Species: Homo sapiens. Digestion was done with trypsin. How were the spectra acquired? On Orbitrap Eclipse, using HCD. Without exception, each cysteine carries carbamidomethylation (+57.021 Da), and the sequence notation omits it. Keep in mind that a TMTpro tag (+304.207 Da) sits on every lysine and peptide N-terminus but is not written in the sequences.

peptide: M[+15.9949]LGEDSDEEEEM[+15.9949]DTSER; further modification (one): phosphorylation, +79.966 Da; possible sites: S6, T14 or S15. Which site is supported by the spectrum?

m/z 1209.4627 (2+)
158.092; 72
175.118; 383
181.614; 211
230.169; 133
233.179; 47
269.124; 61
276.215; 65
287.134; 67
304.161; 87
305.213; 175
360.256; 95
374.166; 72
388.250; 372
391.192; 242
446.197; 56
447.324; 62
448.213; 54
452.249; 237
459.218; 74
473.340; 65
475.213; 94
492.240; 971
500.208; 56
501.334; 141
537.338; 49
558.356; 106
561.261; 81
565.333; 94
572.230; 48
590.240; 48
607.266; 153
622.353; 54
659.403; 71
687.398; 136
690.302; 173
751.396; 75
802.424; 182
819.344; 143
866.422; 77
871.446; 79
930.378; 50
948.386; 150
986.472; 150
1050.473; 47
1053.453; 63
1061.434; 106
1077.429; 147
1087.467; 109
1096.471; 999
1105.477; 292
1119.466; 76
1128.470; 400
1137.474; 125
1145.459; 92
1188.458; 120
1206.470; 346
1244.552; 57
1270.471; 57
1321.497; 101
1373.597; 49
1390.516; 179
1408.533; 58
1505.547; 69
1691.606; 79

Modification at S6 explains y4 at 492.240, y5 at 607.266 and y10 at 1270.471; modification at T14 does not. With the modification on S6 there is a fit to y3 at 391.192, y4 at 492.240 and y5 at 607.266; with it on S15 there is not. M[+15.9949]LGEDS[+79.9663]DEEEEM[+15.9949]DTSER, modified at S6.

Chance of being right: 0.99
Assignments: 158.092 = y1-NH3; 175.118 = y1; 287.134 = y2-NH3; 304.161 = y2; 305.213 = cleaved tag; 374.166 = y3-NH3; 391.192 = y3; 452.249 = b1; 475.213 = y4-NH3; 492.240 = y4; 501.334 = b2-CH4SO; 537.338 = a2; 558.356 = b3-CH4SO; 565.333 = b2; 590.240 = y5-NH3; 607.266 = y5; 622.353 = b3; 687.398 = b4-CH4SO; 690.302 = y6-CH4SO; 751.396 = b4; 802.424 = b5-CH4SO; 819.344 = y7-CH4SO; 866.422 = b5; 948.386 = y8-CH4SO; 1050.473 = b7-H3PO4; 1077.429 = y9-CH4SO; 1206.470 = y10-CH4SO; 1270.471 = y10; 1321.497 = y11-CH4SO